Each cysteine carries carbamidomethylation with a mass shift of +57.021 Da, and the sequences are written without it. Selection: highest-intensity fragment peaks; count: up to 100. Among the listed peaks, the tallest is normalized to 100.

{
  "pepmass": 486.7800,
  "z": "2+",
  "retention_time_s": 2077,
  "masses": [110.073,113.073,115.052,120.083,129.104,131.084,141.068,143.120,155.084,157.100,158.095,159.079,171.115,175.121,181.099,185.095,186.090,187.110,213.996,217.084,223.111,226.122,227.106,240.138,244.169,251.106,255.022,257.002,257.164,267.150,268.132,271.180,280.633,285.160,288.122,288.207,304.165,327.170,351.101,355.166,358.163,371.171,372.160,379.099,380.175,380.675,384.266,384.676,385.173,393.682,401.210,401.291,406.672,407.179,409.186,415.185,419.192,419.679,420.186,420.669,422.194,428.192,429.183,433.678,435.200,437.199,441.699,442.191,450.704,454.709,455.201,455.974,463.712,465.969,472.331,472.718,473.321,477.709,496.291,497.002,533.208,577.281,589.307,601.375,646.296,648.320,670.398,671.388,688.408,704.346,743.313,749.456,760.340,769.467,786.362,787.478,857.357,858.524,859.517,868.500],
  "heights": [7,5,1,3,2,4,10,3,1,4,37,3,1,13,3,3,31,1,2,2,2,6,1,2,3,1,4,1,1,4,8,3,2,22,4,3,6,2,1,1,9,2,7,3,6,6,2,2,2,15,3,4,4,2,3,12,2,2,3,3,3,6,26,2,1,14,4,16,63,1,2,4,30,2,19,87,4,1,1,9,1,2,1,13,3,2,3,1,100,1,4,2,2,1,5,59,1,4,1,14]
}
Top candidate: NAVSEALIR, 99%
Theoretical neutral mass: 971.5400 Da | Precursor mass error: +5.6 ppm | Intensity explained: 41%
What each peak is:
m/z 158.095: a2
m/z 175.121: y1
m/z 186.090: b2
m/z 257.164: a3
m/z 267.150: b3-H2O
m/z 268.132: b3-NH3
m/z 271.180: y2-NH3
m/z 285.160: b3
m/z 288.122: internal-SEA
m/z 288.207: y2
m/z 355.166: b4-NH3
m/z 384.266: y3-NH3
m/z 401.210: internal-SEAL
m/z 401.291: y3
m/z 472.331: y4
m/z 601.375: y5
m/z 670.398: y6-H2O
m/z 671.388: y6-NH3
m/z 688.408: y6
m/z 769.467: y7-H2O
m/z 787.478: y7
m/z 858.524: y8

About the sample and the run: Taxon: Homo sapiens. Fragmentation was done with HCD.